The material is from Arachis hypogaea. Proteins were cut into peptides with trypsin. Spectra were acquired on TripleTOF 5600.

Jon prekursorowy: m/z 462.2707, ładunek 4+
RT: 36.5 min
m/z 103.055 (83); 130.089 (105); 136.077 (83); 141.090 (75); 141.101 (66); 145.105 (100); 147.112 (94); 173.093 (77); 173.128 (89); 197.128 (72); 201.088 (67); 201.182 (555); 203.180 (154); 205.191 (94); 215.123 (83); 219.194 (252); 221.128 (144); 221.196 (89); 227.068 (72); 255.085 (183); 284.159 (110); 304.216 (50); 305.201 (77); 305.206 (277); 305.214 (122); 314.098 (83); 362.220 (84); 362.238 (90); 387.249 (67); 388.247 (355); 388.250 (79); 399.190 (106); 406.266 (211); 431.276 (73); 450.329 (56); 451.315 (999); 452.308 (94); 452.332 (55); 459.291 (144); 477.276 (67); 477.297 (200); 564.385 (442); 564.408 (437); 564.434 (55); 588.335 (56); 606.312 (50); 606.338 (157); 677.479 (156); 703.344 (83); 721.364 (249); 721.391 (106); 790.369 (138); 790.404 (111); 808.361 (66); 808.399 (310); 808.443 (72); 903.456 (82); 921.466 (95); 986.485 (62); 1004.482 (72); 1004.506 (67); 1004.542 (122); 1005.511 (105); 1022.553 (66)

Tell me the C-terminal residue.
Residue: lysine (K).

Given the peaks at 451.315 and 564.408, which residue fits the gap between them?
Here the gap is 113.093, a match for leucine or isoleucine (L/I) with its residue mass of 113.084.

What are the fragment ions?
m/z 305.214: whole tag
m/z 406.266: b1
m/z 451.315: y1
m/z 459.291: b2-H2O
m/z 477.297: b2
m/z 564.408: y2
m/z 588.335: b3-H2O
m/z 606.338: b3
m/z 677.479: y3
m/z 703.344: b4-H2O
m/z 721.364: b4
m/z 808.399: b5
m/z 903.456: b6-H2O
m/z 921.466: b6
m/z 1004.506: b7-H2O

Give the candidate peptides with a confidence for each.
[+304.2054]-TAEDSLTFLLK[+304.2054]
Match confidence: 99%
Also possible: n/a

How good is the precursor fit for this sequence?
-9.3 ppm, based on a calculated m/z of 462.2750.